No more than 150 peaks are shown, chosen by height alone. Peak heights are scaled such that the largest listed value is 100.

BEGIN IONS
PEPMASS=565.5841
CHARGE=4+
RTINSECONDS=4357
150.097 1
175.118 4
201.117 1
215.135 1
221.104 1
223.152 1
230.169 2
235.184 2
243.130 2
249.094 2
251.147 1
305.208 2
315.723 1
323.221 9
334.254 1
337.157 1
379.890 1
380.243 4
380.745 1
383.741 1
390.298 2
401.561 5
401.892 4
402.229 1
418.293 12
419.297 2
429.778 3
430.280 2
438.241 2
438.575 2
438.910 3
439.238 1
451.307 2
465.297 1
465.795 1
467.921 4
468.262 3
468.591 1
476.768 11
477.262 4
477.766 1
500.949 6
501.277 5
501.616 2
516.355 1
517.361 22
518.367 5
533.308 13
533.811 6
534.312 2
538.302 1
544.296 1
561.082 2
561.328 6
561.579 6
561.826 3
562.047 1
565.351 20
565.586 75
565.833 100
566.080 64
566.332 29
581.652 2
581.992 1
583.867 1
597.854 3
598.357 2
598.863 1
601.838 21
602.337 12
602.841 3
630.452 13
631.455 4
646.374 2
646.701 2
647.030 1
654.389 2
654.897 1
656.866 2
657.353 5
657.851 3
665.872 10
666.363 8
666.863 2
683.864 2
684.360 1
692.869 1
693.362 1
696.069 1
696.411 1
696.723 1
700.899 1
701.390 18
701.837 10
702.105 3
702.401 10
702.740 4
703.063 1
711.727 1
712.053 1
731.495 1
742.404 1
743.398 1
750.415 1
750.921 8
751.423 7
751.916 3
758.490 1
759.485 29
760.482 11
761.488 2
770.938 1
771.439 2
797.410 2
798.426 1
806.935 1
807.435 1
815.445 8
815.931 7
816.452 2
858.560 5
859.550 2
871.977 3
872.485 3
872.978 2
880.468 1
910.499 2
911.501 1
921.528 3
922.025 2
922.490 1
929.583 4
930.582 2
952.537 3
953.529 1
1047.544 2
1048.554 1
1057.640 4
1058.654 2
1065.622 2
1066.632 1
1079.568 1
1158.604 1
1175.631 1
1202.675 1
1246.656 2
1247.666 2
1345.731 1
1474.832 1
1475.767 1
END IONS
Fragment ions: nothing assigned
First choice: unidentified
Observed mass: 2258.307 Da

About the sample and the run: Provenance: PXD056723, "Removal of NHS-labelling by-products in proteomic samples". The study's record names Homo sapiens and Bos taurus. The digesting enzyme was trypsin. Acquisition: HCD on Orbitrap Ascend.